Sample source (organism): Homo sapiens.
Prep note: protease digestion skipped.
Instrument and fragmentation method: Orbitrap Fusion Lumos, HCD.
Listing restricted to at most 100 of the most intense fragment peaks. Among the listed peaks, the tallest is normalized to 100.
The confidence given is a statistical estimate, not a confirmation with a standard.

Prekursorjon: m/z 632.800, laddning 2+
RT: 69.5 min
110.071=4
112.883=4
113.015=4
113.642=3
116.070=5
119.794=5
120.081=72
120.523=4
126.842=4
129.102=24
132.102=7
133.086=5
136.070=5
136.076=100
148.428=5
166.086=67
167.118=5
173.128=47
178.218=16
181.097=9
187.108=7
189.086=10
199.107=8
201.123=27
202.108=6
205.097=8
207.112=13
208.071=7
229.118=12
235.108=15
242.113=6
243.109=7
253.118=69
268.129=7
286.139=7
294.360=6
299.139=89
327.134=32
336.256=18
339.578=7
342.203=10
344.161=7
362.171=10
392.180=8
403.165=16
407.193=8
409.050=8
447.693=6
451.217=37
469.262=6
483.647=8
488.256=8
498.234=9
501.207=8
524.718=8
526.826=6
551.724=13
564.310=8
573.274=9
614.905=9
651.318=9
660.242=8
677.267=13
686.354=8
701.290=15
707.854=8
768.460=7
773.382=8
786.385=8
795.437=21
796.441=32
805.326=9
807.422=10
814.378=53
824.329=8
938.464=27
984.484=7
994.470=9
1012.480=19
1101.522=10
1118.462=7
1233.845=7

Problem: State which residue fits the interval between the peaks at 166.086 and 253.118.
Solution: The distance between the peaks is 87.032, which fits the residue mass of serine (S), 87.032.

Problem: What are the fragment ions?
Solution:
| m/z | ion |
|---|---|
| 166.09 | y1 |
| 253.12 | y2 |
| 451.22 | y4 |
| 807.42 | y7 |
| 938.46 | y8 |
| 1101.52 | y9 |
| 327.13 | b2 |
| 701.29 | b5 |
| 814.38 | b6 |
| 1012.48 | b8 |
| 235.11 | y2-H2O |
| 994.47 | b8-H2O |
| 498.23 | b8-NH3²⁺ |
| 299.14 | a2 |
| 786.39 | a6 |
| 984.48 | a8 |
| 181.10 | internal PT-H2O |
| 189.09 | internal TS |
| 199.11 | internal PT |
| 201.12 | internal DL-CO |
| 229.12 | internal DL |
| 268.13 | internal PTS-H2O |
| 286.14 | internal PTS |
| 488.26 | internal MKDL |
| 120.08 | immonium F |
| 136.08 | immonium Y |

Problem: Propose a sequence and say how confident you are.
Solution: YYMKDLPTSF, 99%

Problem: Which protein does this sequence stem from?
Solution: Phosphatidylinositol 4-kinase alpha (PI4KA, P42356), residues 386 to 395.